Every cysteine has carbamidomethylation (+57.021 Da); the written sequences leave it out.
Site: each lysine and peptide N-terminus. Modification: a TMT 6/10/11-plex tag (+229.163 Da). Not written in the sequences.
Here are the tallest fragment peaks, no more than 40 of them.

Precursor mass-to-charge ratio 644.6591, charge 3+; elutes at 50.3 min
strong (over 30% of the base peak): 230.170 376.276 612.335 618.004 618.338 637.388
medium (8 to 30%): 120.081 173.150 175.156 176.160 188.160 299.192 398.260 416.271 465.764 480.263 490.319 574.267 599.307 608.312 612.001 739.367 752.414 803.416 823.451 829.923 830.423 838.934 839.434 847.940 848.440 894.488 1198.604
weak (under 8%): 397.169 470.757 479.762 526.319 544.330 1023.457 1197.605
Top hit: S[Phospho]VQREEAADFNK
Conf.: 99%
Mods: phosphorylation on S1 | Error: -0.0 ppm | Matched intensity: 44% | Bond coverage: 7 of 11 | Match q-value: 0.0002 | Protein's organism: Plasmodium falciparum
Ion assignments: 120.081 immonium F | 230.170 whole tag | 376.276 y1 | 397.169 b1 | 398.260 b2-H3PO4 | 470.757 b6-H3PO4 2+ | 490.319 y2 | 526.319 b3-H3PO4 | 599.307 b9-H3PO4 2+ | 612.001 p-H3PO4 3+ | 637.388 y3 | 752.414 y4 | 823.451 y5 | 894.488 y6 | 1197.605 b9-H3PO4 | 1198.604 b9-H3PO4 13C

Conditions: Material from Plasmodium falciparum 3D7 was analysed. Sample conditions: strain: 3D7 DiCre PP7-HA:loxP; material: schizonts (saponin-lysed parasite pellet); medium: RPMI 1640 with Albumax II in human erythrocytes; extract: SMOAC phosphopeptide enrichment, basic reversed-phase fractionation; tmt channels: vehicle (DMSO) vs rapamycin-induced PP7 disruption, 5 each; fraction: fraction 4. Digestion protease: trypsin. Fragmentation by HCD; spectra measured on Orbitrap Eclipse.